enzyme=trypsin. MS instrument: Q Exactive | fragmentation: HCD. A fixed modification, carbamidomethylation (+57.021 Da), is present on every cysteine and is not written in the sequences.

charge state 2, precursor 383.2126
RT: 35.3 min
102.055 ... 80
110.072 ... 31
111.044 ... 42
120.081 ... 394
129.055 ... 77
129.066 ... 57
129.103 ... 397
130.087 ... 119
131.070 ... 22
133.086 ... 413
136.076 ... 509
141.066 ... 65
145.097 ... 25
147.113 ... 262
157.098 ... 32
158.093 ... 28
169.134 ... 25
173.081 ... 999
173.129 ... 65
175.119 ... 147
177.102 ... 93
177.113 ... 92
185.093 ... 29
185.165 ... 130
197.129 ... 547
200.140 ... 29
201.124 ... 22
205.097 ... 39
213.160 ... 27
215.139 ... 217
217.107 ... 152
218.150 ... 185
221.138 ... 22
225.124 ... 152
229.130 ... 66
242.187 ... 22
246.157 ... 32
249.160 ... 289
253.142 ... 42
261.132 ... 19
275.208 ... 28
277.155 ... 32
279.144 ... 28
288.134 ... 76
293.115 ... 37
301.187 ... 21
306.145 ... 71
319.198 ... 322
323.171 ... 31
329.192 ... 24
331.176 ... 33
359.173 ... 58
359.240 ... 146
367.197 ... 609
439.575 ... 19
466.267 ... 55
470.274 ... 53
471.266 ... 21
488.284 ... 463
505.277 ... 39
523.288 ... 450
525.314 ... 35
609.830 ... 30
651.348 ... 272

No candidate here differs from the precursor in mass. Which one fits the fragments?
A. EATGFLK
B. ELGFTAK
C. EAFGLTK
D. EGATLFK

(B)
Series b and y, matched ions: 1 for A, 5 for B, 1 for C and 1 for D.

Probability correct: 0.99
Fragment ions:
| m/z | ion |
|---|---|
| 102.055 | a1 |
| 120.081 | imm. F |
| 129.103 | y1-18 |
| 130.087 | y1-17 |
| 147.113 | y1 |
| 200.140 | y2-18 |
| 201.124 | y2-17 |
| 215.139 | a2 |
| 218.150 | y2 |
| 225.124 | b2-18 |
| 253.142 | y5-18^2 |
| 288.134 | internal-GFT-18 |
| 301.187 | y3-18 |
| 306.145 | internal-GFT |
| 319.198 | y3 |
| 466.267 | y4 |
| 505.277 | y5-18 |
| 523.288 | y5 |